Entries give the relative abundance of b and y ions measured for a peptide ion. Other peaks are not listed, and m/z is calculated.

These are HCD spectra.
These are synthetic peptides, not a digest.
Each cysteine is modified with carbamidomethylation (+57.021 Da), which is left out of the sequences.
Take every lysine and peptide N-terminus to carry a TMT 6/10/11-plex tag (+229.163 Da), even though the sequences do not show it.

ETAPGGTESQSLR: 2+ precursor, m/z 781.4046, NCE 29
175.119 23 y1
359.213 42 b1
375.235 2 y3
460.260 26 b2
516.259 4 y10++
531.298 77 b3
590.326 28 y5
685.372 3 b5
843.441 4 b7
877.437 2 y8
934.459 4 y9
972.484 28 b8
1031.512 100 y10
1059.516 4 b9
1102.549 20 y11
1187.574 10 b10
1203.596 37 y12
1274.606 4 b11
1387.690 17 b12

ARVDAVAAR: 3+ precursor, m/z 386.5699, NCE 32
175.119 44 y1
229.158 20 b2++
246.156 7 y2
278.692 1 b3++
301.207 4 b1
317.193 38 y3
336.206 100 b4++
371.724 19 b5++
416.262 26 y4
421.258 28 b6++
429.251 2 y8++
456.777 40 b7++
487.299 74 y5
492.295 15 b8++
602.326 24 y6
671.404 2 b4
701.394 13 y7
742.441 3 b5
841.509 5 b6
912.546 5 b7

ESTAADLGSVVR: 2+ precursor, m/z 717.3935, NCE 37
175.119 100 y1
274.187 7 y2
359.213 46 b1
547.292 14 b3
618.330 20 b4
630.393 95 y6
689.367 33 b5
745.420 9 y7
804.394 98 b6
816.457 7 y8
887.495 13 y9
917.478 15 b7
974.499 20 b8
988.542 14 y10
1061.531 29 b9
1075.574 40 y11
1160.600 10 b10
1259.668 20 b11

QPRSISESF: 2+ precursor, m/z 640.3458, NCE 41
166.086 61 y1
253.118 33 y2
349.711 9 b4++
358.229 100 b1
406.253 6 b5++
449.769 10 b6++
455.282 4 b2
514.290 28 b7++
557.806 15 b8++
611.383 2 b3
698.415 4 b4
825.410 5 y7
898.531 4 b6
922.463 58 y8
1027.573 8 b7